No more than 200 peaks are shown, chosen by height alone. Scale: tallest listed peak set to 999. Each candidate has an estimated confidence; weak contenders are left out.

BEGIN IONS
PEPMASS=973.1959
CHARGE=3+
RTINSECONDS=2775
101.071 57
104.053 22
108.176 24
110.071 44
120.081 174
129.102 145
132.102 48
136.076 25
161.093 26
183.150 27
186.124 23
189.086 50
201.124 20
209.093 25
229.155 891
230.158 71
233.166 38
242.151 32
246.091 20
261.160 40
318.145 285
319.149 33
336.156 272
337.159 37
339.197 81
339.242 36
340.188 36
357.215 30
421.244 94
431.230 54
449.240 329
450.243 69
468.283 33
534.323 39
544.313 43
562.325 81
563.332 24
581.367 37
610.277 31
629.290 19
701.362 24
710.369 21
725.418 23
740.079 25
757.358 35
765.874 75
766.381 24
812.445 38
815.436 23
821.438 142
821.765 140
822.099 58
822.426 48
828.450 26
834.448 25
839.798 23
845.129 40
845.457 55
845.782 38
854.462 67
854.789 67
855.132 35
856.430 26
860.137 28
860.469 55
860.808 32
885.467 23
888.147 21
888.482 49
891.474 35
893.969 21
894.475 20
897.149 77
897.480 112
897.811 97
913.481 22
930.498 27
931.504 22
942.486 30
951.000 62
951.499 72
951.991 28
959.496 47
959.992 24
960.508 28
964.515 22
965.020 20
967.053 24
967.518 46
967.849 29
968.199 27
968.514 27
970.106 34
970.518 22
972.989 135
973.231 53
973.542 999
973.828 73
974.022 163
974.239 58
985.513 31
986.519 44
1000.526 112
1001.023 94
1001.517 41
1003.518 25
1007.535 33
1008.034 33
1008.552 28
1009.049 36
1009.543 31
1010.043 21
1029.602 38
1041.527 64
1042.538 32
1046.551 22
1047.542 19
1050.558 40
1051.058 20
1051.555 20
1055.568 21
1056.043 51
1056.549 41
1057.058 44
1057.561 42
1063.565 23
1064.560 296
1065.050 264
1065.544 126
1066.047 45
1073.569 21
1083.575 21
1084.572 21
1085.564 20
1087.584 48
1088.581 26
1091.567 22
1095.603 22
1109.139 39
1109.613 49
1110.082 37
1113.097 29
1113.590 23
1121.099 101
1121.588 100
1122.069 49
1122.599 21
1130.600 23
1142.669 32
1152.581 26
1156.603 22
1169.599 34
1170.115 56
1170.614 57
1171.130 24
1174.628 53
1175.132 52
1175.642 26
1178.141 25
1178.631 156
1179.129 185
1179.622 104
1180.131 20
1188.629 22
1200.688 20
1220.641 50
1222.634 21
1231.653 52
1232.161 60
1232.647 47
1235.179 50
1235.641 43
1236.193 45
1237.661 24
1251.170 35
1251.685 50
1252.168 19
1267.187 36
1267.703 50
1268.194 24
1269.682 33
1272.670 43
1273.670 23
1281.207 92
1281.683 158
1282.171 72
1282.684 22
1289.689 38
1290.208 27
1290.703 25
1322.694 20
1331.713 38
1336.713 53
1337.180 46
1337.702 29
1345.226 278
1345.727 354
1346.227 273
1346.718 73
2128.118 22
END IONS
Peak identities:
132.10,y1
229.16,y2
357.22,y3
701.36,y6
1084.57,y9
1269.68,y11
1073.57,y19(2+)
1178.63,y21(2+)
1235.18,y22(2+)
189.09,b2
336.16,b3
449.24,b4
562.33,b5
1029.60,b9
1142.67,b10
967.05,b18(2+)
1174.63,b21(2+)
1231.65,b22(2+)
1345.23,b24(2+)
340.19,y3-NH3
2128.12,y19-H2O
1064.56,y19-H2O(2+)
1121.10,y20-H2O(2+)
1170.12,y21-NH3(2+)
318.15,b3-H2O
431.23,b4-H2O
544.31,b5-H2O
1222.63,b22-H2O(2+)
1272.67,b23-NH3(2+)
1336.71,b24-NH3(2+)
161.09,a2
421.24,a4
967.52,precursor-NH3(3+)
186.12,GK internal
233.17,FI-CO internal
246.09,MN internal
261.16,FI internal
339.24,PLK internal
468.28,PLKE internal
581.37,PLKEL internal
101.07,imm Q
104.05,imm M
110.07,imm H
120.08,imm F
230.16,y2 iso1
319.15,b3-H2O iso1
337.16,b3 iso1
450.24,b4 iso1
563.33,b5 iso1
967.85,precursor-NH3(3+) iso1
1170.61,y21-NH3(2+) iso1
1175.13,b21(2+) iso1
1175.64,b21(2+) iso2
1179.13,y21(2+) iso1
1179.62,y21(2+) iso2
1180.13,y21(2+) iso3
1232.16,b22(2+) iso1
1345.73,b24(2+) iso1
1346.23,b24(2+) iso2
1346.72,b24(2+) iso3
Peptide call: STFILPLKELGSSFQGKVFHMNVQPL
Probability correct: 0.99
PTMs: none
Molecular formula: C136H213N33O36S
Theoretical neutral mass: 2916.5572 Da
Mass error: +3.0 ppm
From protein: Beta-hexosaminidase Amuc_2136 (Amuc_2136, B2UPR7)
Species: Akkermansia muciniphila
Order not fixed by the main ion series: S1-T2, P6-L7, K8-E9, G11-Q15, G16-K17, F19-H20

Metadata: Taxon: Akkermansia muciniphila ATCC BAA-835. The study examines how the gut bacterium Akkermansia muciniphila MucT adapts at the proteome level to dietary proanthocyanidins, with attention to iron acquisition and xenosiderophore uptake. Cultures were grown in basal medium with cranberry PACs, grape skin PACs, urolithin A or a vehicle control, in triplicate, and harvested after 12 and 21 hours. The enzyme used for digestion was trypsin. Acquisition: HCD on Orbitrap Exploris 480.